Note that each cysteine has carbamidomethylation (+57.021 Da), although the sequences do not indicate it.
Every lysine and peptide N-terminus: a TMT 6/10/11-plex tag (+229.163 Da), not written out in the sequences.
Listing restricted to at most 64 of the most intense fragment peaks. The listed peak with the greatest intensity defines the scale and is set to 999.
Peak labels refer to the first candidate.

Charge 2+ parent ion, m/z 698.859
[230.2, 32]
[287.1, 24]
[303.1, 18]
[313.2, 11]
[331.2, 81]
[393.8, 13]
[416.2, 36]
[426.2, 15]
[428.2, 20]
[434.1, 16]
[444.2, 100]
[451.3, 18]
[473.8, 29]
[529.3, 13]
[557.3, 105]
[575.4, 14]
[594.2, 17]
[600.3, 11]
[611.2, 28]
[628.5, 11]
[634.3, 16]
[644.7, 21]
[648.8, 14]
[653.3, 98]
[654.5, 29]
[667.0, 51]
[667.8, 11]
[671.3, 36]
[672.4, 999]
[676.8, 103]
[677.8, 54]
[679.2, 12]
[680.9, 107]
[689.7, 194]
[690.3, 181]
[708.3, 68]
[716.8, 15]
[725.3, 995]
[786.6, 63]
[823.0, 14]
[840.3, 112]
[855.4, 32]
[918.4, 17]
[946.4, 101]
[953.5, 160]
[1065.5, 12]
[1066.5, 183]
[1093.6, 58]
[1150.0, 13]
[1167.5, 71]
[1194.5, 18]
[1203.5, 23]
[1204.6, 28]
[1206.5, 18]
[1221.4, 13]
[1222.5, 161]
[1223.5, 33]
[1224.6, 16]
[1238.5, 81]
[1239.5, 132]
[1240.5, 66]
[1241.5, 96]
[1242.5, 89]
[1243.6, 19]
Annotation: 287.1 -> y2-NH3; 331.2 -> b1; 416.2 -> a2; 444.2 -> b2; 557.3 -> b3; 611.2 -> y4; 672.4 -> b4; 689.7 -> prec-H2O++; 708.3 -> y5-NH3; 725.3 -> y5; 786.6 -> b5; 840.3 -> y6; 946.4 -> b6; 953.5 -> y7; 1066.5 -> y8; 1093.6 -> b7; 1204.6 -> b8-H2O; 1222.5 -> b8; 1223.5 -> b8 isotope
Best hit: TILDNCFER (0.99)
Chemical formula: C57[13C]4H98N15[15N]O19S
Bonds covered: 8 of 8
From protein: Pre-mRNA-splicing factor PRP21 (PRP21, P32524)
Species: Saccharomyces cerevisiae
Residues whose order the peaks leave open: none

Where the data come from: Sample organism: Saccharomyces cerevisiae. Sample details: run type: fraction series; method: TMT 2-plex, multinotch SPS-MS3, Orbitrap Fusion; fraction: fraction 17. Fragments were measured at unit resolution, so match them within 0.5 m/z.